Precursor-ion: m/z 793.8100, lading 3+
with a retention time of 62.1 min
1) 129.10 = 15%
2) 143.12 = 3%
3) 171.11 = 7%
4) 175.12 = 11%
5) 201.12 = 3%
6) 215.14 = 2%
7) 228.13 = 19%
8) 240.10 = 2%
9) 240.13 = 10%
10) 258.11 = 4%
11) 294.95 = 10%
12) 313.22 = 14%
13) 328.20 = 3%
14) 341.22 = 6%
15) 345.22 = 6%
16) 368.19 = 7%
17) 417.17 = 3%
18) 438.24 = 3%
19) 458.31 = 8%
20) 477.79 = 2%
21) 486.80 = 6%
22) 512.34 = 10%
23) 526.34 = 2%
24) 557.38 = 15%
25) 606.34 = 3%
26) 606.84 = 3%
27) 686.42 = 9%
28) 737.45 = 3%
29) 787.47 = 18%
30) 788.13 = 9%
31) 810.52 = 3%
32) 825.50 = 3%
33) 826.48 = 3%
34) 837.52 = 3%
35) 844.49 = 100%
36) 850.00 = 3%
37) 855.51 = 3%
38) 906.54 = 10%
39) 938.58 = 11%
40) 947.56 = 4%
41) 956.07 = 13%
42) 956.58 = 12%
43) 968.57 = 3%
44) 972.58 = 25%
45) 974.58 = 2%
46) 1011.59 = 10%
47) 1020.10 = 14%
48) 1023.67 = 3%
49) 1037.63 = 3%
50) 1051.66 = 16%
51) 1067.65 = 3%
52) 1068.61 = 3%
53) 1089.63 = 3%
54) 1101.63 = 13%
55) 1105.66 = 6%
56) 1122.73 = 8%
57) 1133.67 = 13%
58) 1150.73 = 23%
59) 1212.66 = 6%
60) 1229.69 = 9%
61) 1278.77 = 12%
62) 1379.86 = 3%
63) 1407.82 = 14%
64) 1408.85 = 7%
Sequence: LGGLQVLRTLVQEKGTEVLAVR - 0.99
Modified residues: none
Error: +3.0 ppm
Matched intensity: 80%
Taxon: Homo sapiens
Measured neutral mass: 2378.408 Da
Residues whose order the peaks leave open: A20-V21
Annotation: 175.12 (y1); 345.22 (y3); 458.31 (y4); 557.38 (y5); 686.42 (y6); 787.47 (y7); 844.49 (y8); 972.58 (y9); 486.80 (y9++); 1101.63 (y10); 1229.69 (y11); 850.00 (y15++); 906.54 (y16++); 956.07 (y17++); 1020.10 (y18++); 1133.67 (y21++); 171.11 (b2); 228.13 (b3); 341.22 (b4); 837.52 (b8); 938.58 (b9); 1051.66 (b10); 526.34 (b10++); 1150.73 (b11); 1278.77 (b12); 1407.82 (b13); 328.20 (y3-NH3); 826.48 (y8-H2O); 477.79 (y9-H2O++); 1212.66 (y11-NH3); 606.34 (y11-H2O++); 606.84 (y11-NH3++); 947.56 (y17-NH3++); 1011.59 (y18-NH3++); 1067.65 (y19-H2O++); 143.12 (a2); 313.22 (a4); 1023.67 (a10); 1122.73 (a11); 788.13 (parent-NH3+++); 215.14 (internal TL); 240.10 (internal QE-H2O); 258.11 (internal QE)

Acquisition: Sampled organism(s): Homo sapiens. The protein sample was treated with trypsin for digestion. Fragmentation was carried out by HCD.